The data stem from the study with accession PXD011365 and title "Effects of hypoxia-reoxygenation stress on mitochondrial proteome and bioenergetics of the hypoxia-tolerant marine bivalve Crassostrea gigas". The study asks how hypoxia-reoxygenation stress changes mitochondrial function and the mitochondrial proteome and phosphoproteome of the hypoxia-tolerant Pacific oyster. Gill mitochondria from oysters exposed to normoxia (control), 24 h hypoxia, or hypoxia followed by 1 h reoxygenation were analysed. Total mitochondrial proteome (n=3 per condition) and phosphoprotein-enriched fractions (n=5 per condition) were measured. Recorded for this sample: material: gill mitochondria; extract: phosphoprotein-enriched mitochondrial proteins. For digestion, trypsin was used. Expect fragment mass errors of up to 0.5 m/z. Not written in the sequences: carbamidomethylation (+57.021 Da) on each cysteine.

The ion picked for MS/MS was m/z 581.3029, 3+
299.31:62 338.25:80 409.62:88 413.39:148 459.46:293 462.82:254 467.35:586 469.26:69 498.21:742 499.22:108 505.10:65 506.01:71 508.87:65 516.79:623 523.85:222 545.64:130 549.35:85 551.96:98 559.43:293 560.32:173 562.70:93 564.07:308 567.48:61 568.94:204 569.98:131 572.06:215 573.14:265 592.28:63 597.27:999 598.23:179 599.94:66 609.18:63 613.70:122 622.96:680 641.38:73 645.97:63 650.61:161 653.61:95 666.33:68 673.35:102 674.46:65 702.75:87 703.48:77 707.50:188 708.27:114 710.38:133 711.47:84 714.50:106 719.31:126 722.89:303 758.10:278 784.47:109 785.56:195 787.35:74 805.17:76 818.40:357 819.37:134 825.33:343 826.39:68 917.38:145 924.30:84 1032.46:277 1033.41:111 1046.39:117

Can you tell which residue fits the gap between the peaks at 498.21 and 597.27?
The gap comes to 99.06. The residue that fits is valine (V), residue mass 99.07.

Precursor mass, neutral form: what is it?
That works out to 1740.887 Da: (m/z − 1.00728) × 3.

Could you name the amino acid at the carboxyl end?
That is arginine (R).

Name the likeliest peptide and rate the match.
ATFGKDVVVDLVCYR
Posterior probability: 0.99

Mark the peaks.
ion	m/z
y_4	597.27
y_3	498.21
b_12^2	622.96
b_10^2	516.79
b_8	818.40
y_6	825.33
b_9^2	459.46
b_10	1032.46
b_11^2	573.14
y_7^2	462.82
y_13^2	785.56
y_4 iso1	598.23
y_6^2	413.39
b_9	917.38
b_8 iso1	819.37
y_5	710.38
b_7	719.31
b_10 iso1	1033.41
b_14^2	784.47
y_3 iso1	499.22
b_8^2	409.62
b_13^2 or y_12-H2O^2	702.75
y_7	924.30
y_2	338.25
y_6 iso1	826.39
b_5	505.10
a_6	592.28
y_4^2	299.31

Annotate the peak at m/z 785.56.
For m/z 785.56, the assignment is y_13^2: the last 13 residues (FGKDVVVDLVCYR), charge 2+.